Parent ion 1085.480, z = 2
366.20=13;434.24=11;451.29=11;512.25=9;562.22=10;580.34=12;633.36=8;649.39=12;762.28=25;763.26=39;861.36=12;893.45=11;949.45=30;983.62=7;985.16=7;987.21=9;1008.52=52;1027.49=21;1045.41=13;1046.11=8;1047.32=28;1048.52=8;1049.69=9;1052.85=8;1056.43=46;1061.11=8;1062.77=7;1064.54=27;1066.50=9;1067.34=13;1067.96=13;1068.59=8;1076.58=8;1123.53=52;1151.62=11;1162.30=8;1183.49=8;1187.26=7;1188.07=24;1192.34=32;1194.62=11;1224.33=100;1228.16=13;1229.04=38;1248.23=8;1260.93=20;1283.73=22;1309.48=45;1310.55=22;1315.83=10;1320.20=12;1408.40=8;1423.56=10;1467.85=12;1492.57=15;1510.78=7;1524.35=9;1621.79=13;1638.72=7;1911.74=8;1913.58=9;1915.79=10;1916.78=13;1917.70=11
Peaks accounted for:
mz,ion
451.29,y1
580.34,y2
861.36,y4
1047.32,y6
1162.30,y7
1408.40,y9
434.24,b1
562.22,b2
633.36,b3
762.28,b4
893.45,b5
1008.52,b6
1123.53,b7
1194.62,b8
1309.48,b9
1423.56,b10
649.39,y3-H3PO4
763.26,y4-H3PO4
949.45,y6-H3PO4
1064.54,y7-H3PO4
1510.78,y11-H3PO4
1638.72,y12-H3PO4
1492.57,b11-H3PO4
1621.79,b12-H3PO4
1076.58,precursor-H2O++
1048.52,y6 isotope
Call: [+304.2071]-EQAEMDDADNS[+79.9663]EK[+304.2071]
Certainty: 99%
Calculated monoisotopic mass: 2168.9430 Da; Matched intensity: 44%; Cleavages seen: 12 of 12; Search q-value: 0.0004; Neutral mass: 2168.945 Da

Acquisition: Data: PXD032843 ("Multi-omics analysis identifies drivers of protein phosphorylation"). Source organism: Mus musculus. Sample details: strain: Collaborative Cross strains (mixed in multiplex); material: kidney; treatment: fasted 6 hours; extract: Fe-NTA phosphopeptide enrichment; multiplexed samples: male and female mice of 58 Collaborative Cross strains plus pooled reference. The proteins were cleaved with trypsin. Fragmentation = CID. Low-resolution MS/MS; allow 0.5 m/z on fragment masses.